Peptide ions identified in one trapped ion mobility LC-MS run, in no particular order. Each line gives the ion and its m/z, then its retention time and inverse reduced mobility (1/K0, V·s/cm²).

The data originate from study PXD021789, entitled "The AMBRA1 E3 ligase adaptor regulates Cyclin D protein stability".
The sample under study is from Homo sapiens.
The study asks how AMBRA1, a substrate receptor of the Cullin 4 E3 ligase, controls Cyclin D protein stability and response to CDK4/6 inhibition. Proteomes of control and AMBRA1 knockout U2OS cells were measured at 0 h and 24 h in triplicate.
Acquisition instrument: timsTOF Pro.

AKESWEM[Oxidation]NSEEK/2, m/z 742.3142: 1.1 min, 1/K0 1.007
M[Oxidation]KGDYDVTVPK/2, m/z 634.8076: 9.7 min, 1/K0 0.938
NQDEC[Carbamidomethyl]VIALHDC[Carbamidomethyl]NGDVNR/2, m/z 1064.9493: 13.7 min, 1/K0 1.174
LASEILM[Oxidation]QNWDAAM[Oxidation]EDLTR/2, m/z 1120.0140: 27.6 min, 1/K0 1.230
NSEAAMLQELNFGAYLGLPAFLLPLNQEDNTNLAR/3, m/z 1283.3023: 45.2 min, 1/K0 1.186
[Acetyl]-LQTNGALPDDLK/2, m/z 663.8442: 18.1 min, 1/K0 0.997
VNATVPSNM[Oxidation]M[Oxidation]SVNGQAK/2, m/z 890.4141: 8.5 min, 1/K0 1.104
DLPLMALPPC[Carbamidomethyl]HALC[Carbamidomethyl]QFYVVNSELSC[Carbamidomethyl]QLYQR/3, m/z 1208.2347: 37.4 min, 1/K0 1.143
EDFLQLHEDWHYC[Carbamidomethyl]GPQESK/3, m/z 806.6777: 21.5 min, 1/K0 0.973
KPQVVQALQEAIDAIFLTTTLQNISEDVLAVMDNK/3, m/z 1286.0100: 47.1 min, 1/K0 1.209
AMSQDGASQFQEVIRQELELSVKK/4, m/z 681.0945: 28.6 min, 1/K0 0.885
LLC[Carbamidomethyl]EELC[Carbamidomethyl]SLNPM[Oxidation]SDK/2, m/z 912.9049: 21.0 min, 1/K0 1.124
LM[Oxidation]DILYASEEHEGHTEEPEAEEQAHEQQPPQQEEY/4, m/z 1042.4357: 18.1 min, 1/K0 0.974
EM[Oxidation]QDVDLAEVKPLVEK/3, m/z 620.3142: 19.7 min, 1/K0 0.956
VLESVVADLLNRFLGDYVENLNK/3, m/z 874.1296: 46.5 min, 1/K0 1.001
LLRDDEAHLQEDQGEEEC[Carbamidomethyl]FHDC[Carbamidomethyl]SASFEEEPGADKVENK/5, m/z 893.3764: 17.2 min, 1/K0 1.079
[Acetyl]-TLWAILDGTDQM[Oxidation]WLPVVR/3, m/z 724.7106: 43.4 min, 1/K0 0.954
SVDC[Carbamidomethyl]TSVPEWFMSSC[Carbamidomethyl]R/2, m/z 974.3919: 25.0 min, 1/K0 1.131